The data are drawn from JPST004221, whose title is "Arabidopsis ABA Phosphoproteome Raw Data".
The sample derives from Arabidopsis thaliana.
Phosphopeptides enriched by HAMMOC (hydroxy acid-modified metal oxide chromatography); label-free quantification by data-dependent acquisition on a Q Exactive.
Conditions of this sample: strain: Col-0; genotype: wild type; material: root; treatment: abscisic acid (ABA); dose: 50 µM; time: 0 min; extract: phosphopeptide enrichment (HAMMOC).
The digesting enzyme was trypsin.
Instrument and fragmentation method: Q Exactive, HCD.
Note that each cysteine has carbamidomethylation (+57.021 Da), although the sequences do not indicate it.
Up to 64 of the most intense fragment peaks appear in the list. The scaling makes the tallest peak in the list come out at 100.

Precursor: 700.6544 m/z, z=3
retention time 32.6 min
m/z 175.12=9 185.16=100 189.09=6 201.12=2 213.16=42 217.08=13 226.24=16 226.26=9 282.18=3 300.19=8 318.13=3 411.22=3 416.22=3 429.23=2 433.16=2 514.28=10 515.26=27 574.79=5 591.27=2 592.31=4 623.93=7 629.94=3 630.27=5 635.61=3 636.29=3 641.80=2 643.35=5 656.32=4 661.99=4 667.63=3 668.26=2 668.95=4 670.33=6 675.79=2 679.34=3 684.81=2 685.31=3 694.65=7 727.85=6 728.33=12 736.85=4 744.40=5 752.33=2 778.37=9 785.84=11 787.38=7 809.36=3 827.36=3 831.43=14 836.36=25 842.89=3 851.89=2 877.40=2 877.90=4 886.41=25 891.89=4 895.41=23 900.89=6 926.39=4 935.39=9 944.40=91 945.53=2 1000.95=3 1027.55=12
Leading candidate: VISETDSSSS[Phospho]PVSTKPQDR
Confidence: leaning, 75%
Lower-ranked matches: VISETDSSS[Phospho]SPVSTKPQDR (doubtful, 20%)
Positional isomers that this scan does not fully resolve.
Assignments for the leading candidate:
175.12 → y1
515.26 → y4
643.35 → y5
744.40 → y6
831.43 → y7
416.22 → y7++
1027.55 → y9
514.28 → y9++
684.81 → y12++
728.33 → y13++
785.84 → y14++
836.36 → y15++
900.89 → y16++
944.40 → y17++
629.94 → y17+++
1000.95 → y18++
667.63 → y18+++
213.16 → b2
300.19 → b3
429.23 → b4
592.31 → y11-H3PO4++
679.34 → y13-H3PO4++
736.85 → y14-H3PO4++
787.38 → y15-H3PO4++
827.36 → y15-H2O++
851.89 → y16-H3PO4++
891.89 → y16-H2O++
895.41 → y17-H3PO4++
935.39 → y17-H2O++
282.18 → b3-H2O
411.22 → b4-H2O
185.16 → a2
694.65 → p-H2O+++
189.09 → internal-ST
201.12 → internal-IS
217.08 → internal-SE
318.13 → internal-SET
433.16 → internal-SETD
630.27 → y17+++ 13C
685.31 → y12++ 13C